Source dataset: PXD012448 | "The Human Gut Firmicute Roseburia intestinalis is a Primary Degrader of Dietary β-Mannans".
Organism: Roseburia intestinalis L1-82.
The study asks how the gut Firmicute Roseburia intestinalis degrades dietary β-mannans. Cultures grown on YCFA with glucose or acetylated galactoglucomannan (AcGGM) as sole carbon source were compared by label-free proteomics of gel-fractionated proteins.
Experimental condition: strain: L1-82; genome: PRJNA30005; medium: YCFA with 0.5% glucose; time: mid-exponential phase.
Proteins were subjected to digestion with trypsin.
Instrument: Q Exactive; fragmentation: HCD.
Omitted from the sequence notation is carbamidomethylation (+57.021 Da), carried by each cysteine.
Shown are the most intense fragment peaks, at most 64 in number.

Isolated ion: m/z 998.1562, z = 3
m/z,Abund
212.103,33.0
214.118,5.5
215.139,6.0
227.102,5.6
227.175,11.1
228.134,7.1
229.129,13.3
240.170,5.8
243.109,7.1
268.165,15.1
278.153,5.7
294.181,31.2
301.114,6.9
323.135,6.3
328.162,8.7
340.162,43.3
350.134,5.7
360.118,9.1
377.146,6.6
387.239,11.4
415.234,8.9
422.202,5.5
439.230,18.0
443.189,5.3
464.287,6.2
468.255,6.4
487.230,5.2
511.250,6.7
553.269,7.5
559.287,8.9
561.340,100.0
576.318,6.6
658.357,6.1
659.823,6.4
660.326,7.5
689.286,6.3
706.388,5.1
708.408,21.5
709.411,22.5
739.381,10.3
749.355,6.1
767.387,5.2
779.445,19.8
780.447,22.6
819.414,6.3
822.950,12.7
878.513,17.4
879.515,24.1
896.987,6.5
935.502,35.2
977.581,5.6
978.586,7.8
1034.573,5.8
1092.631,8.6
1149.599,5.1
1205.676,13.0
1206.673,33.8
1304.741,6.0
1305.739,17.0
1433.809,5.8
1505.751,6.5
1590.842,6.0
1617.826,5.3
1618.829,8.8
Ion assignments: y2 278.153 | y5 576.318 | y6 739.381 | y8 935.502 | y8++ 468.255 | y9 1034.573 | y10 1149.599 | b5 443.189 | y5-NH3 559.287 | b14-H2O++ 767.387
Top hit: AAGNELLYFTIDKDEYDVPVYAQVMK
Est. probability: 0.90
Other candidates: none close
Modifications: none
Elemental formula: C137H206N30O43S
Precursor mass error: -3.6 ppm
Explained intensity: 12%
Cleavages seen: 7 of 25
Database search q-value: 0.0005
Order not fixed by the main ion series: A1-E5, L6-Y16, P19-V20, A22-V24, M25-K26
Another precursor seems to contribute: SDFPNQVNNVVAFPGIFK [z=2] - y2 294.181 | b3 350.134 | y4 464.287 | y5 561.340 | b6 689.286 | y6 708.408 | y7 779.445 | y8 878.513 | y9 977.581 | y11 1205.676 | y12 1304.741